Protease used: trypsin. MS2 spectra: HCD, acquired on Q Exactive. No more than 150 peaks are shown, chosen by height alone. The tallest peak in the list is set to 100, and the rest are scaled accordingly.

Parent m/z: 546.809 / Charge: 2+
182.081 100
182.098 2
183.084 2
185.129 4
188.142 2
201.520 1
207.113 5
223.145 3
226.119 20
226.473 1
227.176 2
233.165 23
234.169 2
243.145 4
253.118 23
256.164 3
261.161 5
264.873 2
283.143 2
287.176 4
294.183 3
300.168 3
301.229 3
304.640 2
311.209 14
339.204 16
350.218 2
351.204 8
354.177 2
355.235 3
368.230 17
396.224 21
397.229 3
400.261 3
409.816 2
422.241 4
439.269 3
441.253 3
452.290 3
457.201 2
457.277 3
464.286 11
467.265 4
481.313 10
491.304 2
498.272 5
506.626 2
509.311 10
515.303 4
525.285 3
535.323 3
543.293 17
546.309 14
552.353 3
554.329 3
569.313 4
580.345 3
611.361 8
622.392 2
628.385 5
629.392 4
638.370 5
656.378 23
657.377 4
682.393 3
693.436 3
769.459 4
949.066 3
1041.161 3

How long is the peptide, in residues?
It has 11 residues.

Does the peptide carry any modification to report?
Modifications to report: none.

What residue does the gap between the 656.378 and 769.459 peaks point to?
Taking the difference yields 113.081, in agreement with leucine or isoleucine (L/I), residue mass 113.084.

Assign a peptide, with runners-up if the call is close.
FIGPAGLLAAY, probability 99%

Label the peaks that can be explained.
182.081	y1
183.084	y1 13C
185.129	internal LA
226.119	internal GPA
227.176	internal LL
233.165	a2
234.169	a2 13C
253.118	y2
256.164	internal LAA
261.161	b2
283.143	internal GPAG
300.168	b3-H2O
339.204	internal IGPA
355.235	internal AGLL
452.290	internal PAGLL
525.285	b6-H2O
543.293	b6
628.385	a7
629.392	a7 13C
638.370	b7-H2O
656.378	b7
657.377	b7 13C
769.459	b8

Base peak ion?
m/z 182.081 is due to y1, that is, the last residue (Y), charge 1+.

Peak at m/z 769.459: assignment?
The annotation at m/z 769.459 is b8, which stands for the first 8 residues (FIGPAGLL), charge 1+.